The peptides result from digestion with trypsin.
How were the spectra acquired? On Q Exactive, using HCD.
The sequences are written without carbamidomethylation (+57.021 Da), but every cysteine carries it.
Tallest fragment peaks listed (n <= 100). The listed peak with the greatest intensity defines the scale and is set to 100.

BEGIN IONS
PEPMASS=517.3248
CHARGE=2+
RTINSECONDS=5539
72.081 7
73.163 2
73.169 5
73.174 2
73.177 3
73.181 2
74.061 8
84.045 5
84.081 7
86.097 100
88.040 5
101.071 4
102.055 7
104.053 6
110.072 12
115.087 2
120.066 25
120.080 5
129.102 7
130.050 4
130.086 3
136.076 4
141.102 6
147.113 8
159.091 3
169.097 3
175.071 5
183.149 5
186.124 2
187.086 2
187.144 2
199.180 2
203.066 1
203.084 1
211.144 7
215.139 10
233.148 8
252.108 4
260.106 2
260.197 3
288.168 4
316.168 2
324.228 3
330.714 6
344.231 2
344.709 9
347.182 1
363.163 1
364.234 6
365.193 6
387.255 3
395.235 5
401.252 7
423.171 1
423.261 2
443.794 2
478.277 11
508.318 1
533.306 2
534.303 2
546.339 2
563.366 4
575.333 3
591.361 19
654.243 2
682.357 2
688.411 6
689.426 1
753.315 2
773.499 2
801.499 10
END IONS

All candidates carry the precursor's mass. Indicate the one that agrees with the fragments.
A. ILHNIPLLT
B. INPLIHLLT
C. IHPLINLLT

The peptide is ILHNIPLLT (A). Count the b and y ions that match: 9 for A, 6 for B and 6 for C.

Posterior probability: 0.98
Peak assignments:
- immonium T, 74.061
- immonium L/I, 86.097
- y1-18, 102.055
- immonium H, 110.072
- y1, 120.066
- int(IP-28), 183.149
- a2, 199.180
- int(IP), 211.144
- y2-18, 215.139
- y2, 233.148
- int(HN), 252.108
- int(IPL), 324.228
- b6^2, 344.709
- b3, 364.234
- int(LHN), 365.193
- y7-18^2, 395.235
- b7^2, 401.252
- b4, 478.277
- prec-18^2, 508.318
- a5, 563.366
- b5, 591.361
- b6, 688.411
- a7, 773.499
- b7, 801.499